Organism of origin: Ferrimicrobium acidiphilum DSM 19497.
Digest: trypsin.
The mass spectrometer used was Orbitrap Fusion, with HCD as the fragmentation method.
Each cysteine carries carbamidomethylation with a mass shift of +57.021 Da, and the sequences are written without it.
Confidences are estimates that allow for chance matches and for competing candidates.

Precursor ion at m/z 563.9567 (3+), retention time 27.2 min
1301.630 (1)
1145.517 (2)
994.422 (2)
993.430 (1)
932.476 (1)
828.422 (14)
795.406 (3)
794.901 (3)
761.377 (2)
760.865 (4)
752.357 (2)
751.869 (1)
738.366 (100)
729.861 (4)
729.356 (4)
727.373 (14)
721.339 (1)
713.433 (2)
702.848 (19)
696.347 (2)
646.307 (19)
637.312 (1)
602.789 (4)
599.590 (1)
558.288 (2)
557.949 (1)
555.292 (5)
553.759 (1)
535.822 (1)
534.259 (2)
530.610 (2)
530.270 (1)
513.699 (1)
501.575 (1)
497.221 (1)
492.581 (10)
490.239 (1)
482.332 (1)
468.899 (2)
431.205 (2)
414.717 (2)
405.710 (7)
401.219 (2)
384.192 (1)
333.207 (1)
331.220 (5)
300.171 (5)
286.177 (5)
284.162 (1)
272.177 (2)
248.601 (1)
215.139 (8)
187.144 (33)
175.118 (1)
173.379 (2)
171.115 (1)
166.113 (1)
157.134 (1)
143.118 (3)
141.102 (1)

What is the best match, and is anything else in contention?
TIAISHVEYETDRR (confidence 0.99)

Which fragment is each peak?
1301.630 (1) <?>
1145.517 (2) <?>
994.422 (2) <?>
993.430 (1) <?>
932.476 (1) <?>
828.422 (14) <?>
795.406 (3) <y13^2+i>
794.901 (3) <y13^2>
761.377 (2) <?>
760.865 (4) <?>
752.357 (2) <?>
751.869 (1) <?>
738.366 (100) <y12^2>
729.861 (4) <y12-NH3^2>
729.356 (4) <y12-H2O^2>
727.373 (14) <?>
721.339 (1) <?>
713.433 (2) <?>
702.848 (19) <y11^2>
696.347 (2) <?>
646.307 (19) <y10^2>
637.312 (1) <?>
602.789 (4) <y9^2>
599.590 (1) <?>
558.288 (2) <precursor-NH3^3>
557.949 (1) <precursor-H2O^3>
555.292 (5) <?>
553.759 (1) <?>
535.822 (1) <?>
534.259 (2) <y8^2>
530.610 (2) <?>
530.270 (1) <y4-NH3>
513.699 (1) <?>
501.575 (1) <?>
497.221 (1) <?>
492.581 (10) <y12^3>
490.239 (1) <?>
482.332 (1) <?>
468.899 (2) <y11^3>
431.205 (2) <?>
414.717 (2) <?>
405.710 (7) <?>
401.219 (2) <?>
384.192 (1) <?>
333.207 (1) <?>
331.220 (5) <y2>
300.171 (5) <?>
286.177 (5) <b3>
284.162 (1) <?>
272.177 (2) <?>
248.601 (1) <?>
215.139 (8) <b2>
187.144 (33) <a2>
175.118 (1) <y1>
173.379 (2) <?>
171.115 (1) <?>
166.113 (1) <y2^2>
157.134 (1) <?>
143.118 (3) <?>
141.102 (1) <?>